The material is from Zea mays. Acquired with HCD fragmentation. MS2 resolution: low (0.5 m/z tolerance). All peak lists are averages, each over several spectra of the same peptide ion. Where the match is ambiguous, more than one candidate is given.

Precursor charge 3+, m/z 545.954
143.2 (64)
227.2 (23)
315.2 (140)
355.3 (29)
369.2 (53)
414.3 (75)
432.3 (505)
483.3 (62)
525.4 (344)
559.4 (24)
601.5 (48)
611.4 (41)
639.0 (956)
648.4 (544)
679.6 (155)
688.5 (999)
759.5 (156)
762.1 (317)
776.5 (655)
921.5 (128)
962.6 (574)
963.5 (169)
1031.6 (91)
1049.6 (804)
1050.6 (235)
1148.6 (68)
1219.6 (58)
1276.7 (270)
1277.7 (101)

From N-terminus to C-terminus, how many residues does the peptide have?
A total of 14 residues.

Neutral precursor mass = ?
First m/z − 1.00728, then × 3: 1634.840 Da.

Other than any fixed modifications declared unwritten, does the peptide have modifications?
No reportable modification.

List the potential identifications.
IFVGGLSWQTDERK
Certainty: high, 99%

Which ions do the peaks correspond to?
- y3, 432.3
- y5, 648.4
- y6, 776.5
- y7, 962.6
- y8, 1049.6
- y8(2+), 525.4
- y10, 1219.6
- y11, 1276.7
- y11(2+), 639.0
- y12(2+), 688.5
- y13(2+), 762.1
- y3-H2O, 414.3
- y6-NH3, 759.5
- y8-H2O, 1031.6
- y10-H2O(2+), 601.5
- y12-H2O(2+), 679.6
- a6, 559.4
- y7 iso1, 963.5
- y8 iso1, 1050.6
- y11 iso1, 1277.7

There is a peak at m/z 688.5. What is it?
It is y12(2+) at m/z 688.5: the last 12 residues (VGGLSWQTDERK), charge 2+.

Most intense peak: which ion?
Ion y12(2+) is the peak at m/z 688.5: the last 12 residues (VGGLSWQTDERK), charge 2+.

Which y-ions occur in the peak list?
y3, y5, y6, y7, y8, y10, y11, y12 and y13.